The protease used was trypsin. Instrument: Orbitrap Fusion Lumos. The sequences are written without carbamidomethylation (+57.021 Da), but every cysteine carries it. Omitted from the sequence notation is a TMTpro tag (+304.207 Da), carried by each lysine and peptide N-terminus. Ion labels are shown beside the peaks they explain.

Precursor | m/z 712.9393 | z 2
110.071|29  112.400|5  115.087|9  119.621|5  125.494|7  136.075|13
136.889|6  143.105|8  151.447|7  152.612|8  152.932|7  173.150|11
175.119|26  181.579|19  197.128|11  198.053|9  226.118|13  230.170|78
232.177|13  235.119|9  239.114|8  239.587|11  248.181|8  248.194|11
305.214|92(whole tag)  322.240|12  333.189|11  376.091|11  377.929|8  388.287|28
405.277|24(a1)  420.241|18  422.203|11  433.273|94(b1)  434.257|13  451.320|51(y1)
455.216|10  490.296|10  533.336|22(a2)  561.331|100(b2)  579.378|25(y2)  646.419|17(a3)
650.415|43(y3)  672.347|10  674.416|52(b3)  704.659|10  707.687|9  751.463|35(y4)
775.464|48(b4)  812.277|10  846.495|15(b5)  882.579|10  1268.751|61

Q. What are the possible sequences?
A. QQITAQK
Conf.: near certain, 99%

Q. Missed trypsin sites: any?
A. Missed cleavages: none.

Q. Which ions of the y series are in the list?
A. y1, y2, y3 and y4.

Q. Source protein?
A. Protein diaphanous homolog 1 (Diaph1, O08808), residues 519 to 525.

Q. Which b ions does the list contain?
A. b1, b2, b3, b4 and b5.